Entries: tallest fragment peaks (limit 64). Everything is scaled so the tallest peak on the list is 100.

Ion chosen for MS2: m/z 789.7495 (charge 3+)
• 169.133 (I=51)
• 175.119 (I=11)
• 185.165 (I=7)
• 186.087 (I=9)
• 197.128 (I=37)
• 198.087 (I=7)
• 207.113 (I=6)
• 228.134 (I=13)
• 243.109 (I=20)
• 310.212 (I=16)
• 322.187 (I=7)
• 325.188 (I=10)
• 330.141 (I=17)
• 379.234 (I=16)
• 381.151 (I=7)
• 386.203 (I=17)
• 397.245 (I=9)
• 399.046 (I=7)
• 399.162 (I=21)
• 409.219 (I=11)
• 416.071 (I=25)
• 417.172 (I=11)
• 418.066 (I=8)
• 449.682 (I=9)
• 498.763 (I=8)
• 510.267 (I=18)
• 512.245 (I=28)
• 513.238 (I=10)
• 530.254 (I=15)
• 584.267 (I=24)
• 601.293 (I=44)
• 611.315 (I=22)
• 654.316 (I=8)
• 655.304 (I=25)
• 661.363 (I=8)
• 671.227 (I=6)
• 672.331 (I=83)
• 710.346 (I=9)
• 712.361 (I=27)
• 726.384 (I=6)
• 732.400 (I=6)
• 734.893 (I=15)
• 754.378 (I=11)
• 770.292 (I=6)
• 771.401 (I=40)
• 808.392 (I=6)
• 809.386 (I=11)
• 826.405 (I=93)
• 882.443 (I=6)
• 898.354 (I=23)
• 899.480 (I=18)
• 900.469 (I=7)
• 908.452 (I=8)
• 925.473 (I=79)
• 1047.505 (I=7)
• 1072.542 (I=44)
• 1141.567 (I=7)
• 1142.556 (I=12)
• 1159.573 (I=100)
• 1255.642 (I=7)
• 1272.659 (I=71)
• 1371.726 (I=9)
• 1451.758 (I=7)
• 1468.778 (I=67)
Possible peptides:
- (+57.02)-ANSSLAAVQPVLSFVNTTTSFR: fair
Peak assignments: y10 1159.573, y7 826.405, b7 672.331, y8 925.473, y11 1272.659, y13 1468.778, internal PV-CO 169.133, b6 601.293, y9 1072.542, b8 771.401, internal PV 197.128, b5-H2O 512.245, y6 712.361, b7-NH3 655.304, b6-NH3 584.267, y5 611.315, b4-H2O 399.162, b2 243.109, y4 510.267, b3 330.141, internal PVL 310.212, y13²⁺ 734.893, b5 530.254, internal VQ 228.134, y10-NH3 1142.556, b4 417.172, y3 409.219, y7-NH3 809.386, b8-NH3 754.378, y1 175.119, internal VQP 325.188, y12 1371.726, internal PVLS 397.245, b7-H2O 654.316, y8-NH3 908.452, y13-NH3 1451.758, y2 322.187, y11-NH3 1255.642, y10-H2O 1141.567, y7-H2O 808.392, y13-NH3²⁺ 726.384

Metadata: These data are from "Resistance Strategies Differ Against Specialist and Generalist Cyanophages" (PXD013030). The peptides come from proteins digested with trypsin. MS2 spectra: HCD, acquired on Q Exactive.